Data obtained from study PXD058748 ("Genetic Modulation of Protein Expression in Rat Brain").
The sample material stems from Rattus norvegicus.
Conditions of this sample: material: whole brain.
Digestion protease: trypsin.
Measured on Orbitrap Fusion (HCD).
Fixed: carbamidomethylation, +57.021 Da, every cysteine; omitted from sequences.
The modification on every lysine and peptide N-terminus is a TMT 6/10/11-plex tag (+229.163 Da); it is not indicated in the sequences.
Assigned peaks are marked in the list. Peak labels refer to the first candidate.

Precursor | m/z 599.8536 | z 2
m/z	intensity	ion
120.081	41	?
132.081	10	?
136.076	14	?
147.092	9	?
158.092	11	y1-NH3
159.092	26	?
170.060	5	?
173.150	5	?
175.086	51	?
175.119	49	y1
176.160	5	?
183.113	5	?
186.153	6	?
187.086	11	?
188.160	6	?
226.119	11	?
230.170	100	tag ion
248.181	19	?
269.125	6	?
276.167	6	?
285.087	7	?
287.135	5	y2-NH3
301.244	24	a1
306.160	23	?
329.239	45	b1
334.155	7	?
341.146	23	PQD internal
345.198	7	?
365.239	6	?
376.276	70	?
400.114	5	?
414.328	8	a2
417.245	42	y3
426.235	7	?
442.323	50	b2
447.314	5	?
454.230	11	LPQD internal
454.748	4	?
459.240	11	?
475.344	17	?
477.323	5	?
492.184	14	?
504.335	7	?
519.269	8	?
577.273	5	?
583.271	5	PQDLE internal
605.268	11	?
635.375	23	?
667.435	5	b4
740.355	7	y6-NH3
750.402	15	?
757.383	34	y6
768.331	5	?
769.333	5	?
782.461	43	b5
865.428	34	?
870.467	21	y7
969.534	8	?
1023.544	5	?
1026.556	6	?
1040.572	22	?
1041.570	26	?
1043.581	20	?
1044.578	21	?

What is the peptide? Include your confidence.
VLPQDLER
ID confidence: very strong, 98%

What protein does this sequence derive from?
Surfeit 6 (Surf6, Q5BJZ4), residues 343 to 350.

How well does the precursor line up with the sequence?
Since the calculated m/z is 599.8533, the error works out to +0.5 ppm.

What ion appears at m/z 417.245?
You are looking at y3 at m/z 417.245, which corresponds to the last 3 residues (LER), charge 1+.

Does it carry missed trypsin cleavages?
No.